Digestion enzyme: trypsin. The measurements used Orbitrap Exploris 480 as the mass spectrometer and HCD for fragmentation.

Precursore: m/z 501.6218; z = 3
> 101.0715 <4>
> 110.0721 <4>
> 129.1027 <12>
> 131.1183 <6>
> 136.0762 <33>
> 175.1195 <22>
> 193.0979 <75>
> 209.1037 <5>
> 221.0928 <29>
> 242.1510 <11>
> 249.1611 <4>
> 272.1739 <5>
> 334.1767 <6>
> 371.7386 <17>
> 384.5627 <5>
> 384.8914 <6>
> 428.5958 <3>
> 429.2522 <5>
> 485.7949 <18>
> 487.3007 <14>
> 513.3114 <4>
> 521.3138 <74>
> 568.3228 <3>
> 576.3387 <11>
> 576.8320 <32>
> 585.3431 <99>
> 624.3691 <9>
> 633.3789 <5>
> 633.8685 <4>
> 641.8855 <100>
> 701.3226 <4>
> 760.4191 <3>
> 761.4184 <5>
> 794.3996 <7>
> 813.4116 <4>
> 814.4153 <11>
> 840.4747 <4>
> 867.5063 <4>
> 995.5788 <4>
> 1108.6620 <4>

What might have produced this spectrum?
GYLQAIDRVPSKR
Confidence: secure, 99%

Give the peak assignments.
Imm-Q: 101.0715
Imm-Y: 136.0762
y1: 175.1195
a2: 193.0979
b2: 221.0928
int. LQ: 242.1510
b3: 334.1767
y6(2+): 371.7386
y7(2+): 429.2522
y8(2+): 485.7949
y4: 487.3007
y9(2+): 521.3138
y10-18(2+): 576.3387
y10-17(2+): 576.8320
y10(2+): 585.3431
y11(2+): 641.8855
y7-17: 840.4747

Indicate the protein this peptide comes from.
anaerobic carbon-monoxide dehydrogenase (cooS, A0A6N7ITM8, Desulfofundulus thermobenzoicus), residues 157 to 169.

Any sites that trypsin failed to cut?
The chain stayed uncut after R8 and K12, which makes 2.